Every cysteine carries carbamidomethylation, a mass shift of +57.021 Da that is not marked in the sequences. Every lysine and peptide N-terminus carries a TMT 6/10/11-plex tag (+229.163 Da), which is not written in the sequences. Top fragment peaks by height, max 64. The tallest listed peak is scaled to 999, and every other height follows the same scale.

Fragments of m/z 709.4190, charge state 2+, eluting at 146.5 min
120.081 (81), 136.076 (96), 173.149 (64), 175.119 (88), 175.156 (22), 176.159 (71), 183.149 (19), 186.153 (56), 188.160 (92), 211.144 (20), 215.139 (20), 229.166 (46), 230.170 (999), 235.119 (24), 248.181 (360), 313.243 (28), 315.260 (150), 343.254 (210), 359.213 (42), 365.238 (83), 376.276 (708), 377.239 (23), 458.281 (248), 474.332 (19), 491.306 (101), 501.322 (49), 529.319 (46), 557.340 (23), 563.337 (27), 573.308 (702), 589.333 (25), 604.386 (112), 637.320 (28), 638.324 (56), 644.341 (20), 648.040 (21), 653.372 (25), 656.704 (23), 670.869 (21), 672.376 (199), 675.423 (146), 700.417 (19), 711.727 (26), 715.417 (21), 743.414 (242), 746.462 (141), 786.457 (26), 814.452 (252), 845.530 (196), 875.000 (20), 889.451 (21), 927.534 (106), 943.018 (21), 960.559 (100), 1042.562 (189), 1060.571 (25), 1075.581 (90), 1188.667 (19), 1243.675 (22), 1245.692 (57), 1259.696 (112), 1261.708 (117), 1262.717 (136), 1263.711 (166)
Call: IDDVAALDK
Assignment confidence: near certain
Lower-ranked matches: none
Mods: only the fixed ones
Molecular formula: C57[13C]8H110N12[15N]2O20
Calculated mass: 1416.8230 Da
Matched intensity: 68%
Bond coverage: 8 of 8
Organism: Homo sapiens
Order taken from the database: none
Fragment assignments: 230.170 = tag ion | 376.276 = y_1 | 573.308 = b_3 | 814.452 = b_6 | 458.281 = b_2 | 743.414 = b_5 | 343.254 = b_1 | 672.376 = b_4 | 845.530 = y_6 | 1042.562 = b_8 | 315.260 = a_1 | 675.423 = y_4 | 746.462 = y_5 | 604.386 = y_3 | 927.534 = b_7 | 491.306 = y_2 | 960.559 = y_7 | 1075.581 = y_8 | 786.457 = a_6 | 715.417 = a_5 | 700.417 = prec-H2O^2

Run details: Sample: Homo sapiens. Conditions of this sample: material: lung tissue; clinical group: never-smoker lung adenocarcinoma without EGFR or ALK alteration; extract: tryptic peptides, high-pH reversed-phase fraction, global proteome; fraction: 9. Proteolytic enzyme: trypsin. Instrument and fragmentation method: Q Exactive, HCD.